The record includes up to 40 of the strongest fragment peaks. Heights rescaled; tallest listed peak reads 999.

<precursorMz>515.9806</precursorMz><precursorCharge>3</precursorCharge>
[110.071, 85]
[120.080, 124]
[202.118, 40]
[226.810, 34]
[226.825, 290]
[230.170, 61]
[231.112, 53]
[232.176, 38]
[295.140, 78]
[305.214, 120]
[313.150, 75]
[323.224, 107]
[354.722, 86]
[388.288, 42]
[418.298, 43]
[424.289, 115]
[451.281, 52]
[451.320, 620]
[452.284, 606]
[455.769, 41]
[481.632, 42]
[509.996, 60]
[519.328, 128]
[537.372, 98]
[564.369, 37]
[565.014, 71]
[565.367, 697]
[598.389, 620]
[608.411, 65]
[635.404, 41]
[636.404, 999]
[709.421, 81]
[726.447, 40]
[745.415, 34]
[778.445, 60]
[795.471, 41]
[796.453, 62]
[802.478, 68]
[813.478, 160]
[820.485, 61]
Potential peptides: {"(+304.21)-FIAPSQFK(+304.21)": 0.99}
Precursor mass error: -0.8 ppm
Explained intensity: 77%
Bond coverage: 7 of 7
Residues whose order the peaks leave open: none
Interpreted peaks: [(120.08, "immonium F"), (295.14, "int PSQ-H2O"), (305.21, "cleaved tag"), (313.15, "int PSQ"), (424.29, "a1"), (451.32, "y1"), (452.28, "b1"), (455.77, "y5++"), (537.37, "a2"), (565.37, "b2"), (598.39, "y2"), (608.41, "a3"), (636.40, "b3"), (709.42, "y3-NH3"), (726.45, "y3"), (795.47, "y4-H2O"), (796.45, "y4-NH3"), (802.48, "b5-H2O"), (813.48, "y4"), (820.49, "b5")]

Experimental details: Digest: trypsin. Instrument | Orbitrap Fusion Lumos.